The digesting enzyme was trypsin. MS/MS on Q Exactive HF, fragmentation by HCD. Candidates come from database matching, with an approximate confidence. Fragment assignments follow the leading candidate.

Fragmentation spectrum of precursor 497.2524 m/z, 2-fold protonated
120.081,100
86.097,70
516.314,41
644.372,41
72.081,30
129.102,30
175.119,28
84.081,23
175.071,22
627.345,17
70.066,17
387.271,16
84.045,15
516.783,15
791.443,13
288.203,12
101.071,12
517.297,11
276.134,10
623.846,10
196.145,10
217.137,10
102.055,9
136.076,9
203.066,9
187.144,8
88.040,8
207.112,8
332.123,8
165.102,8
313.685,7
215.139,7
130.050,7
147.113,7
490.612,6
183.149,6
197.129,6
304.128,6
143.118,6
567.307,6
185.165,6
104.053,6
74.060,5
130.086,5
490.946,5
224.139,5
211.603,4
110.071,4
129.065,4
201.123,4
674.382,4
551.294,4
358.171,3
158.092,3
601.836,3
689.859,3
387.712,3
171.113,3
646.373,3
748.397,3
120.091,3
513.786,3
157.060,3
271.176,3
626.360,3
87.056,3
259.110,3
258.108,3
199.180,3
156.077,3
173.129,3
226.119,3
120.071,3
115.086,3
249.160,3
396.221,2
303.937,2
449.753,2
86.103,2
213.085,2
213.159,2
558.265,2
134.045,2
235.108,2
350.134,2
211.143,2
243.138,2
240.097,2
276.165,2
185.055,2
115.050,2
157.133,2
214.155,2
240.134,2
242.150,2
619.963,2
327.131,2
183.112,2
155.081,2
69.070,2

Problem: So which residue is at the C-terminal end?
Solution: R, arginine.

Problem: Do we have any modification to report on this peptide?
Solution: No modification to report.

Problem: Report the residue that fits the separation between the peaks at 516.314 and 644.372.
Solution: The gap amounts to 128.058; the matching residue is glutamine (Q) at residue mass 128.059.

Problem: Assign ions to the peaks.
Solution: y1 +R (175.119); y2 +L (288.203); y3 +V (387.271); y4 +E (516.314); y5 +Q (644.372); y6 +F (791.443); y6^2 (396.221); b2 +DS (203.066); b3 +F (350.134); y1-17 (158.092); y2-17 (271.176); y5-18 (626.360); y5-17 (627.345); y5-18^2 (313.685); y6-17^2 (387.712); b2-18 (185.055); b3-18 (332.123); a1 (88.040); a2 (175.071); int(VL-28) (185.165); int(SF-28) (207.112); int(VL) (213.159); int(SF) (235.108); int(QE-18) (240.097); int(QE) (258.108); int(FQ) (276.134); imm V (72.081); imm E-18 (84.045); imm L/I (86.097); imm Q (101.071); imm E (102.055); imm F (120.081)

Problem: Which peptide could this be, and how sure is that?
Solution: DSFQEVLR [99%]